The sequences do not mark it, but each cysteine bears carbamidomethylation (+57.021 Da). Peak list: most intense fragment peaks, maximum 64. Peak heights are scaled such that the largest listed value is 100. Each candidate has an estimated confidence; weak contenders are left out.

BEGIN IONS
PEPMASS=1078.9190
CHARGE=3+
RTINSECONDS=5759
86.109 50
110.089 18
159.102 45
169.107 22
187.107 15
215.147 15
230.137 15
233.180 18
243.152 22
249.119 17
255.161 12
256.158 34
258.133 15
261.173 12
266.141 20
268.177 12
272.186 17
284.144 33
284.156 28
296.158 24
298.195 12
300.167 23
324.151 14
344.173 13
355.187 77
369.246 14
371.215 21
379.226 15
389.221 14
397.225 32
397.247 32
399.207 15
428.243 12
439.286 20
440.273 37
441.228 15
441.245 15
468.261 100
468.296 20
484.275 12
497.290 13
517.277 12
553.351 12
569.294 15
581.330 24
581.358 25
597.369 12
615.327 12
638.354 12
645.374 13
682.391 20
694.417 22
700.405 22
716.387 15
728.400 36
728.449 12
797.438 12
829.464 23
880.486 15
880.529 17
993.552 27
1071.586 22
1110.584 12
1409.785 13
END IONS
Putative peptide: FTPWLAIIEGILTAWIPAWLLFIQHWV
Match confidence: 0.90
Modifications: none; Formula: C166H236N34O33; Monoisotopic mass: 3233.7834 Da; Mass error: -14.9 ppm; Explained intensity: 11%; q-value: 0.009; From protein: Acid-activated urea channel (ureI, Q09068); Residues: 169-195; Taxon: Helicobacter pylori; Precursor neutral mass: 3233.735 Da
Assigned peaks: 249.119 b2, 441.228 y3, 569.294 y4, 682.391 y5, 716.387 b6, 829.464 b7, 1071.586 b9, 1110.584 b10-H2O, 1409.785 y11

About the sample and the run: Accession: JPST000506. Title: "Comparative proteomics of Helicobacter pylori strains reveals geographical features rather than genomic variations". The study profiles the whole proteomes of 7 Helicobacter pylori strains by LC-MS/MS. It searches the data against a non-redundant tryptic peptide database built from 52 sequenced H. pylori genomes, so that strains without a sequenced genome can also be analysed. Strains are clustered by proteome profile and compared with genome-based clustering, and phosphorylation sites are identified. Recorded for this sample: organism: Helicobacter pylori. Digestion enzyme: trypsin.